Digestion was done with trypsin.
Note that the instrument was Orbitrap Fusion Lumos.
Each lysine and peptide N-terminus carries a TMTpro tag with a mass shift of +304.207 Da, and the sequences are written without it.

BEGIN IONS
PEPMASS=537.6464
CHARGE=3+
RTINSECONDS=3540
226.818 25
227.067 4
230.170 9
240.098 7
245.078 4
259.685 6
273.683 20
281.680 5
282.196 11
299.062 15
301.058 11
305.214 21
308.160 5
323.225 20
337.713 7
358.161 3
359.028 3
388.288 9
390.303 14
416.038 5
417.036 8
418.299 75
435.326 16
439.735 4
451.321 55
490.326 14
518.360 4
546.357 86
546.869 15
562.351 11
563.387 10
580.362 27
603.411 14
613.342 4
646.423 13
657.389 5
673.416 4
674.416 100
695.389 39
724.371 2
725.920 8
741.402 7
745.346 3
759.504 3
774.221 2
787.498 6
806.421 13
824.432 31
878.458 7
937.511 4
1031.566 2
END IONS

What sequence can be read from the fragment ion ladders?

Precursor m/z 537.6464 at 3+ works out to 1609.917 Da neutral mass.

y-ion ladder, read starting at the C-terminus, from H2O plus a proton (19.018):
y1 451.321: +432.303 = K(+304.21)
y2 580.362: +129.041 = E
y3 695.389: +115.027 = D
y4 824.432: +129.043 = E
y5 937.511: +113.079 = L/I
Going from the last y ion to the whole peptide (MH+): 673.41 = a gap, not read here

b ions, from the N-terminus, starting at a proton (1.007):
b1 418.299: +417.292 = L/I with the terminal +304.21
b2 546.357: +128.058 = Q
b3 674.416: +128.059 = Q
b4 787.498: +113.082 = L/I
b6 1031.566: +244.068 = a gap that may be D + E (this step gives no order)
How far from the last b ion to MH+ minus water? 561.35 = a gap that may be E + K(+304.21) (this step gives no order)

Match: LQQIEDEK, calculated mass 1609.917 Da. Note that the steps do not separate L from I.

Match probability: 99%
Assigned peaks: 674.42 b3+, 546.36 b2+, 418.30 b1+, 451.32 y1+, 695.39 y3+, 824.43 y4+, 580.36 y2+, 305.21 whole tag, 390.30 a1+, 646.42 a3+, 806.42 y4-H2O+, 562.35 y2-H2O+, 787.50 b4+, 281.68 y2-H2O++, 657.39 b3-NH3+, 227.07 internal ED-H2O, 937.51 y5+, 245.08 internal ED, 518.36 a2+, 358.16 internal IED, 759.50 a4+, 1031.57 b6+